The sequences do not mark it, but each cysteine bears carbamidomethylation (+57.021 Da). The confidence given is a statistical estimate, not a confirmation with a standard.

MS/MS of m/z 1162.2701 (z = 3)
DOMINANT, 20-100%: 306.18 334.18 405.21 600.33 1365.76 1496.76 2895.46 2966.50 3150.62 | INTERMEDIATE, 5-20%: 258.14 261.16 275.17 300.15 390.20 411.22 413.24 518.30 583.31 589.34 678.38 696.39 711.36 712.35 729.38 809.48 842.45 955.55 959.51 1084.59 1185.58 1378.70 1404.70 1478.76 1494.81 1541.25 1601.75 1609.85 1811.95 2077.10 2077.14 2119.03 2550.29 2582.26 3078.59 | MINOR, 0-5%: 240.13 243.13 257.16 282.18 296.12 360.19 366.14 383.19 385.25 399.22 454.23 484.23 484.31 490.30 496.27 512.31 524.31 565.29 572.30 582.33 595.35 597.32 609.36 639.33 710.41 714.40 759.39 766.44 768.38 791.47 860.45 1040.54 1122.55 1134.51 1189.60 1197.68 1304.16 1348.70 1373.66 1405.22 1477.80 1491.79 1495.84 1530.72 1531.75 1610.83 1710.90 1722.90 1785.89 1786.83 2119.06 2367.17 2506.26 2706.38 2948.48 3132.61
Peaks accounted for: nothing assigned
Peptide call: unknown
Precursor neutral mass: 3483.788 Da

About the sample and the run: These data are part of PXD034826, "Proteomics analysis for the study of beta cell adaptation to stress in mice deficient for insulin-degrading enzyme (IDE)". The sample comes from Mus musculus. Conditions of this sample: strain: NOD; material: pancreatic islets. The digest was prepared with trypsin. These spectra were measured on timsTOF. Peaks come from MaxQuant's processed lists, in which most multiply charged fragments are given as 1+.